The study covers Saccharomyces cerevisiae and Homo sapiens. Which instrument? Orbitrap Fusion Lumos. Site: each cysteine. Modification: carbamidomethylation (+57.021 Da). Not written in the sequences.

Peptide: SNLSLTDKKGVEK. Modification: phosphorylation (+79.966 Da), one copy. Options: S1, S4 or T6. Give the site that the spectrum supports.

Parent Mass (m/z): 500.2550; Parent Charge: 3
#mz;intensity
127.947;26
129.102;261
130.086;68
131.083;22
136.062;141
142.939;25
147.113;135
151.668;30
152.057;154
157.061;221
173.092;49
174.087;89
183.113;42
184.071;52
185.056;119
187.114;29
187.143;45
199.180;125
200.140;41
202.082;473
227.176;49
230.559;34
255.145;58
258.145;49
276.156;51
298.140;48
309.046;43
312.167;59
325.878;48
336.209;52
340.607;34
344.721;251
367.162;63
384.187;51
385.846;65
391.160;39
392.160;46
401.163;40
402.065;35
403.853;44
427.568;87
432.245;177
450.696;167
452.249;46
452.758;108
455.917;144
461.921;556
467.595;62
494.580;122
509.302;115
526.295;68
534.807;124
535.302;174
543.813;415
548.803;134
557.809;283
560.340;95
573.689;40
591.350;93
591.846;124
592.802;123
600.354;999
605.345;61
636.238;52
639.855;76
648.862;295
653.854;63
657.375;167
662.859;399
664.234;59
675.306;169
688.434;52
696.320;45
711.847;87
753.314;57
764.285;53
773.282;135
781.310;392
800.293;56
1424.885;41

SNLS(ph)LTDKKGVEK, modified at S4. The fragment evidence, y8²⁺ at 452.758 and y9²⁺ at 509.302, agrees with S4 but not with T6. ion(s): b2 at 202.082 and y10²⁺ at 592.802 | fits: S4 | does not fit: S1.

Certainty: confident, 99%
What each peak is: 147.113 y1; 276.156 y2; 432.245 y4; 560.340 y5; 688.434 y6; 344.721 y6²⁺; 452.758 y8²⁺; 509.302 y9²⁺; 592.802 y10²⁺; 202.082 b2; 129.102 y1-H2O; 130.086 y1-NH3; 258.145 y2-H2O; 336.209 y6-NH3²⁺; 543.813 y10-H3PO4²⁺; 600.354 y11-H3PO4²⁺; 657.375 y12-H3PO4²⁺; 184.071 b2-H2O; 185.056 b2-NH3; 298.140 b3-NH3; 384.187 b4-H3PO4; 174.087 a2; 467.595 parent-H3PO4³⁺; 494.580 parent-NH3³⁺